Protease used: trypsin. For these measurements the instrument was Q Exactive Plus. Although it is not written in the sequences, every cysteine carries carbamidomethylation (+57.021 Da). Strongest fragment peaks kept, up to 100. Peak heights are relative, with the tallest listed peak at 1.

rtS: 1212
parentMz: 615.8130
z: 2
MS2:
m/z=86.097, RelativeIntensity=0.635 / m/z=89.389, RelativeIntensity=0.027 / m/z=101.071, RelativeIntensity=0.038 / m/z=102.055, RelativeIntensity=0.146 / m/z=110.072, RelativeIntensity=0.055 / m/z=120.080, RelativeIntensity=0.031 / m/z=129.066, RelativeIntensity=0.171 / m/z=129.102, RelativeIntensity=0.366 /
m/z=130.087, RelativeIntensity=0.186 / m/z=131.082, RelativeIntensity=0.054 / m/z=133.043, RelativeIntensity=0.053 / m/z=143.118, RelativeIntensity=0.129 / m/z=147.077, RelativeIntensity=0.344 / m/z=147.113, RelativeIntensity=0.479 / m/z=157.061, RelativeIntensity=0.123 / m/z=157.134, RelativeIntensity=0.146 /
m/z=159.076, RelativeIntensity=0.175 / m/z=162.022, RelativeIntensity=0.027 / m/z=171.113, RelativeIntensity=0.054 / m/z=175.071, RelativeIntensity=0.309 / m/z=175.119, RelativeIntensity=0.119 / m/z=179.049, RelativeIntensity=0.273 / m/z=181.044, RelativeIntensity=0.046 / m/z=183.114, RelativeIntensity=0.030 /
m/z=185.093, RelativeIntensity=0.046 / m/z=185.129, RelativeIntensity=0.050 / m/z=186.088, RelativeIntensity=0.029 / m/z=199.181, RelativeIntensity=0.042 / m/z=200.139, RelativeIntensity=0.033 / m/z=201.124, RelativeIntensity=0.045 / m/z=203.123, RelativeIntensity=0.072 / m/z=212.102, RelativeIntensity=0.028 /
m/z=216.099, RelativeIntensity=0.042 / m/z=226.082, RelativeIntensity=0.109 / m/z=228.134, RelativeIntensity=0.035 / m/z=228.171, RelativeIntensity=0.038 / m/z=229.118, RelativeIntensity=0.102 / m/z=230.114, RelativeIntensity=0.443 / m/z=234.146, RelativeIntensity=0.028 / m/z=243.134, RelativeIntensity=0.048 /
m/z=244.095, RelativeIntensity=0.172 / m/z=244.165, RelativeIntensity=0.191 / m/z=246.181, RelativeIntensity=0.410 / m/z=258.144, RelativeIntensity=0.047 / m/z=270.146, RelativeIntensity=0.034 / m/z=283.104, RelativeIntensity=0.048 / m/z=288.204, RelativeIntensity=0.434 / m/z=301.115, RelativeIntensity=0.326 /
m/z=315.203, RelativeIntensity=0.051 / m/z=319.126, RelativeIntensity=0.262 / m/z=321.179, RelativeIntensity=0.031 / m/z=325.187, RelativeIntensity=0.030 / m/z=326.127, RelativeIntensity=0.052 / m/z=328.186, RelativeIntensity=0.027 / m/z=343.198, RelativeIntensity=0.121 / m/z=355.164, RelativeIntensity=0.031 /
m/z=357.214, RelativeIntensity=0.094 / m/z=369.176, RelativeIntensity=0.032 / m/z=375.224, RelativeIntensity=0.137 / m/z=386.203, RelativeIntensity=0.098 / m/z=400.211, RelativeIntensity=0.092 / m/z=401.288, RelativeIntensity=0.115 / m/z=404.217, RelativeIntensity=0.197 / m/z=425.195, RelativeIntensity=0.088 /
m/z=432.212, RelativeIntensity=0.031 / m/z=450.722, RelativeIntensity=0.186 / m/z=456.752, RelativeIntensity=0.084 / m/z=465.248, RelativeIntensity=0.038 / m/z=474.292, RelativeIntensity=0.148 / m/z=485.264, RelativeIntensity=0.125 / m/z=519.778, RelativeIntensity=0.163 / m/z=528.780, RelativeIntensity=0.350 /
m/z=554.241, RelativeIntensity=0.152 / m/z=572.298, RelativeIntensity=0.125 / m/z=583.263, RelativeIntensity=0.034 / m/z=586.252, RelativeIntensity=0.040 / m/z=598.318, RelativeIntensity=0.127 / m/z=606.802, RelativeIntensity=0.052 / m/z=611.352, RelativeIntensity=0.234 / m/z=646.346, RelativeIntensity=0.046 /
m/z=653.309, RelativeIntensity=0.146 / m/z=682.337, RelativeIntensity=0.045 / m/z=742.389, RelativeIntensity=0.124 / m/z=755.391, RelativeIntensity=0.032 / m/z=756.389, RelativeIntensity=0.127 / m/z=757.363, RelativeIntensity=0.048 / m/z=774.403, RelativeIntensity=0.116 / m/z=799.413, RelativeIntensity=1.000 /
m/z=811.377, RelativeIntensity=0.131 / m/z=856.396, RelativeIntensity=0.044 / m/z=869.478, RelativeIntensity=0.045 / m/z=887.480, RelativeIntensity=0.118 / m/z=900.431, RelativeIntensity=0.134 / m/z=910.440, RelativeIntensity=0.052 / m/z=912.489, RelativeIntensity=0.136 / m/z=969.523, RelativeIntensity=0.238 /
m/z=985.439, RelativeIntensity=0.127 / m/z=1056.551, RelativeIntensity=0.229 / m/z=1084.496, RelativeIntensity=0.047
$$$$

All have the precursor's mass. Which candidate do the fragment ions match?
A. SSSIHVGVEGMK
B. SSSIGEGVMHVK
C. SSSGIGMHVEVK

C, i.e. SSSGIGMHVEVK.

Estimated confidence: 99%
Peak labels: y(7) at 799.413 | imm. L/I at 86.097 | y(1) at 147.113 | y(2) at 246.181 | y(1)-H2O at 129.102 | y(10)^2+ at 528.780 | a(2) at 147.077 | b(4)-H2O at 301.115 | b(2) at 175.071 | b(4) at 319.126 | y(9) at 969.523 | y(5) at 611.352 | y(10) at 1056.551 | a(5) at 404.217 | y(1)-NH3 at 130.087 | b(3)-H2O at 244.095 | y(10)-H2O^2+ at 519.778 | y(4) at 474.292 | imm. E at 102.055 | y(3) at 375.224 | y(8) at 912.489 | internal-GI-CO at 143.118 | b(10) at 985.439 | y(11)^2+ at 572.298 | y(9)^2+ at 485.264 | y(6) at 742.389 | b(2)-H2O at 157.061 | internal-VE at 229.118 | y(3)-H2O at 357.214 | y(7)^2+ at 400.211 | internal-GMHV at 425.195 | y(8)^2+ at 456.752 | imm. H at 110.072 | internal-GI at 171.113 | internal-GMH at 326.127 | prec-H2O^2+ at 606.802 | internal-SGI at 258.144 | internal-VE-CO at 201.124 | b(9) at 856.396 | y(2)-H2O at 228.171 | internal-HVEV at 465.248 | internal-GIG at 228.134 | b(5) at 432.212 | internal-VEV at 328.186